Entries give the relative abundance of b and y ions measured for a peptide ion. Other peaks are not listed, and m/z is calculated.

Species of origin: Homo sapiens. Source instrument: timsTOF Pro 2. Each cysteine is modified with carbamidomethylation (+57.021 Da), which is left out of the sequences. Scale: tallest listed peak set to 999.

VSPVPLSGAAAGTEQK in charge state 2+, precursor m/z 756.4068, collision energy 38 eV
284.160 714 b3
383.229 999 b4
404.214 446 y3
562.283 311 y5
593.366 698 b6
704.357 311 y7
737.419 693 b8
832.416 639 y9
919.448 612 y10
1129.585 483 y12
1228.653 54 y13
1325.706 580 y14

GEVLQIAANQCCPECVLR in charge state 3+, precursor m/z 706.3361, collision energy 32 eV
286.140 515 b3
387.202 564 y6(2+)
399.224 574 b4
467.218 533 y7(2+)
527.282 542 b5
547.302 721 y4
611.262 650 y9(2+)
640.366 403 b6
668.284 632 y10(2+)
676.345 542 y5
711.404 305 b7
773.397 999 y6
782.441 968 b8
795.863 614 y13(2+)
933.428 45 y7
1093.459 215 y8

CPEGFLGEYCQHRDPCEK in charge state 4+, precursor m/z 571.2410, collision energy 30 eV
258.091 288 b2
387.133 202 b3
402.687 187 y6(2+)
436.186 427 y3
444.155 839 b4
471.217 223 y7(2+)
533.239 999 y4
535.246 593 y8(2+)
591.223 958 b5
615.261 183 y9(2+)
648.266 65 y5
696.793 536 y10(2+)
704.307 365 b6
761.314 152 y11(2+)
761.329 130 b7
789.825 667 y12(2+)
804.367 333 y6
846.367 175 y13(2+)
875.359 92 b14(2+)
890.371 100 b8
941.426 236 y7
948.412 182 y15(2+)
1053.435 91 b9
1069.484 95 y8
1229.515 75 y9
1341.524 92 b11

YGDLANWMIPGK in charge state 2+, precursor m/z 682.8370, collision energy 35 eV
301.187 999 y3
336.119 644 b3
414.271 694 y4
449.203 497 b4
520.240 363 b5
545.312 358 y5
634.283 391 b6
731.391 441 y6
845.434 325 y7
916.471 394 y8
951.403 522 b8
1029.555 347 y9
1064.487 222 b9
1144.582 150 y10
1201.603 222 y11

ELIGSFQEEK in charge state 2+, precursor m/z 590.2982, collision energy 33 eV
356.218 999 b3
500.271 395 b5
680.325 551 y5
767.357 341 y6
824.378 682 y7
904.441 678 b8
937.463 424 y8

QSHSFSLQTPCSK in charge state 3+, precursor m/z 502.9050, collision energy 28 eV
234.145 446 y2
353.157 300 b3
417.213 577 y7(2+)
491.228 999 y4
592.276 658 y5
646.309 314 y11(2+)
674.289 391 b6
720.334 300 y6
787.373 364 b7
833.419 398 y7
1016.480 321 b9

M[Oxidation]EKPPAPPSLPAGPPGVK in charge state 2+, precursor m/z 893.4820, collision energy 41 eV
277.085 357 b2
400.255 866 y4
405.180 841 b3
497.308 729 y5
502.233 515 b4
554.330 464 y6
599.286 586 b5
625.367 581 y7
670.323 999 b6
722.420 571 y8
1284.731 265 y14
1381.784 545 y15

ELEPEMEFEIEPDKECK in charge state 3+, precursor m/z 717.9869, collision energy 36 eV
243.134 614 b2
307.143 242 y2
340.158 410 y5(2+)
372.177 431 b3
436.186 330 y3
453.205 317 y7(2+)
564.281 279 y4
574.269 395 y9(2+)
647.803 312 y10(2+)
679.308 213 y5
712.324 213 y11(2+)
729.312 242 b6
776.361 145 y6
777.844 287 y12(2+)
842.366 380 y13(2+)
890.892 999 y14(2+)
905.403 187 y7
955.413 391 y15(2+)
1005.423 162 b8
1018.487 183 y8
1134.466 174 b9
1147.530 172 y9
1294.598 113 y10

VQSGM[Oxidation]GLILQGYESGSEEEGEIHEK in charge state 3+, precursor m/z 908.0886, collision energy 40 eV
315.166 320 b3
519.223 413 b5
526.298 324 y4
576.245 52 b6
622.276 713 y11(2+)
689.329 561 b7
712.362 289 y6
730.313 417 y13(2+)
802.413 448 b8
840.355 438 y15(2+)
841.405 376 y7
904.384 351 y16(2+)
915.497 379 b9
960.927 561 y17(2+)
970.448 327 y8
1017.469 641 y18(2+)
1043.555 131 b10
1099.490 262 y9
1100.577 214 b11
1102.521 517 y20(2+)
1186.522 217 y10
1204.550 400 y22(2+)
1248.066 999 y23(2+)
1330.576 610 y12

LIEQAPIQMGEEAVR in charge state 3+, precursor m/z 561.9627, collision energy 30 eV
345.224 187 y3
356.218 580 b3
474.267 171 y4
484.277 217 b4
555.314 303 b5
565.287 470 y10(2+)
600.806 98 y11(2+)
603.310 175 y5
652.366 219 b6
660.331 999 y6
765.451 237 b7
791.372 628 y7
893.509 148 b8
919.430 181 y8

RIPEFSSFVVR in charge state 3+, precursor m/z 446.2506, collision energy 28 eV
274.187 338 y2
373.256 378 y3
496.288 999 b4
520.324 374 y4
534.280 205 y9(2+)
607.356 493 y5
643.356 309 b5
694.388 506 y6
730.388 269 b6
817.420 318 b7
841.457 137 y7
970.499 334 y8

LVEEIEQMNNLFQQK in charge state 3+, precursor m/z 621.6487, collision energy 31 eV
342.202 587 b3
403.230 668 y3
471.245 547 b4
511.758 554 y8(2+)
550.298 999 y4
584.329 699 b5
663.382 709 y5
696.851 533 y11(2+)
713.372 472 b6
777.425 358 y6
825.893 324 y13(2+)
841.430 462 b7
891.468 361 y7
972.471 280 b8
1022.509 273 y8
1086.514 540 b9